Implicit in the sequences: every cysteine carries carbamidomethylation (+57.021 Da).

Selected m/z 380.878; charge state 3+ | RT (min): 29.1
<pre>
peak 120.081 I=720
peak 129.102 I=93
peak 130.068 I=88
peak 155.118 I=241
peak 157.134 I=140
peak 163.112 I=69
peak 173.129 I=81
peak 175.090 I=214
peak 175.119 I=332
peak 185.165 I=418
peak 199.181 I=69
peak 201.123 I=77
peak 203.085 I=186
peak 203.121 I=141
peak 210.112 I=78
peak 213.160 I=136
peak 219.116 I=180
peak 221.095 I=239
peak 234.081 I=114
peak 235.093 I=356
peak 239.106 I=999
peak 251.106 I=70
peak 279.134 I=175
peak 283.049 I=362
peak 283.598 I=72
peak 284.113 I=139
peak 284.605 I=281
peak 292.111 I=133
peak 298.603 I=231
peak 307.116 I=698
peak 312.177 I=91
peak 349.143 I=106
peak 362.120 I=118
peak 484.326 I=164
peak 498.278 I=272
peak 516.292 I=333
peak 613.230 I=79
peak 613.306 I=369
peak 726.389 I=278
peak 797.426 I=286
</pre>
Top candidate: IVMAIDSVHR
Chance of being right: 99%
Alternatives: none in contention
Chemical formula: C49H85N15O14S | Monoisotopic mass: 1139.6121 Da | Explained intensity: 24% | Bonds covered: 7 of 9 | From protein: Myotonin-protein kinase (DMPK, Q09013) | Location: 179-188 | Species: Homo sapiens | Precursor neutral mass: 1139.612 Da | Termini: one end was not made by the enzyme | Order not shown by the fragments: I1-V2, S7-V8
Fragment assignments: y(1) at 175.119, y(2) at 312.177, y(4) at 498.278, y(5) at 613.306, y(6) at 726.389, y(7) at 797.426, b(2) at 213.160, a(2) at 185.165

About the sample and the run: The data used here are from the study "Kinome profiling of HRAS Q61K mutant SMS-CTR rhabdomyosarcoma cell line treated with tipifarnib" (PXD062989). Sample origin: Homo sapiens. Recorded for this sample: strain: SMS-CTR; material: rhabdomyosarcoma cell line; genotype: HRAS Q61K mutant; extract: multiplexed kinase inhibitor bead enrichment. Protein digestion was performed with trypsin. Instrument: Q Exactive HF (fragmentation by HCD).